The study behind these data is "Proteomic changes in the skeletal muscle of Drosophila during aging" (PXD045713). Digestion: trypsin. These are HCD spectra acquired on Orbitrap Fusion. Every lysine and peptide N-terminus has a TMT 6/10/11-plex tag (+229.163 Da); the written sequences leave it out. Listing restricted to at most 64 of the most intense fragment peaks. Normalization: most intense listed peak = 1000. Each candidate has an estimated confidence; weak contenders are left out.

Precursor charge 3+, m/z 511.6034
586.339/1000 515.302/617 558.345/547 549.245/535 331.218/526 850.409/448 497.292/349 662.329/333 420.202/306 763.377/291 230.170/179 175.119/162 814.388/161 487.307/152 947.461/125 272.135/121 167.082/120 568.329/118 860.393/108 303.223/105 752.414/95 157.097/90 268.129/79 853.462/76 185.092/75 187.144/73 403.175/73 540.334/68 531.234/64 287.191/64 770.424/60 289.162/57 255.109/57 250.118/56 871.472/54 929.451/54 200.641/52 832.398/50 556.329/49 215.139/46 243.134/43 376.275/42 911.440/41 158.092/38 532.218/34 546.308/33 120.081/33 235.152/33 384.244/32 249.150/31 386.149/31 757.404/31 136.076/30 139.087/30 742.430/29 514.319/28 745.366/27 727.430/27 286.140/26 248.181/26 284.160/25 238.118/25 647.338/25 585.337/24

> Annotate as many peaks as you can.
175.119 is y1 | 289.162 is y2 | 420.202 is y3 | 549.245 is y4 | 662.329 is y5 | 763.377 is y6 | 850.409 is y7 | 947.461 is y8 | 331.218 is b1 | 515.302 is b3 | 586.339 is b4 | 770.424 is b6 | 871.472 is b7 | 158.092 is y1-NH3 | 272.135 is y2-NH3 | 403.175 is y3-NH3 | 531.234 is y4-H2O | 532.218 is y4-NH3 | 745.366 is y6-H2O | 832.398 is y7-H2O | 929.451 is y8-H2O | 497.292 is b3-H2O | 568.329 is b4-H2O | 752.414 is b6-H2O | 853.462 is b7-H2O | 303.223 is a1 | 487.307 is a3 | 558.345 is a4 | 742.430 is a6 | 157.097 is int. PS-CO | 167.082 is int. PS-H2O | 185.092 is int. PS | 187.144 is int. TL-CO | 215.139 is int. TL | 243.134 is int. LE | 268.129 is int. PST-H2O | 286.140 is int. PST | 230.170 is intact tag

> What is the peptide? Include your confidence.
#1 TPSAPSTLEMNR, 0.99